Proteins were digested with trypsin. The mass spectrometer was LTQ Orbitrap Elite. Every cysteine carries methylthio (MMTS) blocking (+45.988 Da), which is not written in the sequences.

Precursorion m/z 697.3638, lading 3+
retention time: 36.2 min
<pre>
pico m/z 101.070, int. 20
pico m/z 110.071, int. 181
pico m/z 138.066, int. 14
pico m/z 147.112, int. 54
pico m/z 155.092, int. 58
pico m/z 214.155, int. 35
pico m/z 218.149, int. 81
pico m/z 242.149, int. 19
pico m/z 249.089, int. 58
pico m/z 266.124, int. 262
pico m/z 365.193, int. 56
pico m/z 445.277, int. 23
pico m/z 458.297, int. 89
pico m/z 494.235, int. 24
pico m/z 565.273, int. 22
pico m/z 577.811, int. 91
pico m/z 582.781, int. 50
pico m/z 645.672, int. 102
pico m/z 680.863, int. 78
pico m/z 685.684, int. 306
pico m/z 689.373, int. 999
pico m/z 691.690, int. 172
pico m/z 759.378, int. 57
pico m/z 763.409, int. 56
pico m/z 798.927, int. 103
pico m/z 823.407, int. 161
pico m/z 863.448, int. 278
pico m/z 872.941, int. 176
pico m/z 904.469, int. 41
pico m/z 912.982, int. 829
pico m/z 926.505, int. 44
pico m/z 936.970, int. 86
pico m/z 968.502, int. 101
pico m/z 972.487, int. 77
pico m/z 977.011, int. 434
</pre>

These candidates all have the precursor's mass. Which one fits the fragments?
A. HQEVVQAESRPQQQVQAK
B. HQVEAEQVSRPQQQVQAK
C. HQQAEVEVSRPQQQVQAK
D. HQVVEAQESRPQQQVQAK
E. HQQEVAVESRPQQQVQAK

Choice B (HQVEAEQVSRPQQQVQAK). Count of matched b and y ions: 15 for A, 18 for B, 13 for C, 15 for D and 13 for E.

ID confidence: very strong
Explained peaks: imm. Q at 101.070 | imm. H at 110.071 | y1 at 147.112 | y2 at 218.149 | b2 at 266.124 | b3 at 365.193 | y4 at 445.277 | b4 at 494.235 | b5 at 565.273 | prec-NH3+++ at 691.690 | b13++ at 759.378 | y13++ at 763.409 | y14++ at 798.927 | b14++ at 823.407 | y15++ at 863.448 | b15++ at 872.941 | y16-NH3++ at 904.469 | y16++ at 912.982 | y8 at 926.505 | b16++ at 936.970 | y17-NH3++ at 968.502 | b17++ at 972.487 | y17++ at 977.011